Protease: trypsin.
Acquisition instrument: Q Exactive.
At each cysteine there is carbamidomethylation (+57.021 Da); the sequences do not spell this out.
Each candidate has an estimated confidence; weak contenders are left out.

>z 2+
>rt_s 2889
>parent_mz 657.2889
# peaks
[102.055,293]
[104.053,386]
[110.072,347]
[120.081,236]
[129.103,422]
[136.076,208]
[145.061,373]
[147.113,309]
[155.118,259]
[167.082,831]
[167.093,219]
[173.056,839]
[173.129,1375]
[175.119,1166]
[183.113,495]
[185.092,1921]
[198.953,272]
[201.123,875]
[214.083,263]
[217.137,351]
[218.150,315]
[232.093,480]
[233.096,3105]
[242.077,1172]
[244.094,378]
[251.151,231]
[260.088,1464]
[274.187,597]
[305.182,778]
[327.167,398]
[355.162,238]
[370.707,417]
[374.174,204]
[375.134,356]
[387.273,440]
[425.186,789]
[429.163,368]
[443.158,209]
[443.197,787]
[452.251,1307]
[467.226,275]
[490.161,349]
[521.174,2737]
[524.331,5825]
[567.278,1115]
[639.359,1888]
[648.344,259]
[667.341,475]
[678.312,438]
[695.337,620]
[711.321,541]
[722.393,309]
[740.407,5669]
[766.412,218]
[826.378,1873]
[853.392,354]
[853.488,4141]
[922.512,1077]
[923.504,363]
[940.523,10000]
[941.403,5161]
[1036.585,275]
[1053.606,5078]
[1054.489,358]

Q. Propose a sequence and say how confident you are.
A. DGSIDMQDFSAK (99%)

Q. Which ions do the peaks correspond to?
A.
- y8, 941.403
- y7, 826.378
- b3, 260.088
- y4, 452.251
- b3-H2O, 242.077
- y5, 567.278
- y2-NH3, 201.123
- b2, 173.056
- y3, 305.182
- y6, 695.337
- a3, 232.093
- y6-NH3, 678.312
- y1-H2O, 129.103
- immonium M, 104.053
- a2, 145.061
- y9, 1054.489
- int. DMQ, 375.134
- int. DMQD, 490.161
- y2, 218.150
- y1, 147.113
- b4-H2O, 355.162
- immonium F, 120.081
Another precursor seems to contribute: EMLSLTDHLVR [z=2] - y1 175.119, y2 274.187, b3 374.174, y3 387.273, y4 524.331, y5 639.359, y6 740.407, y7 853.488, y8 940.523, y9 1053.606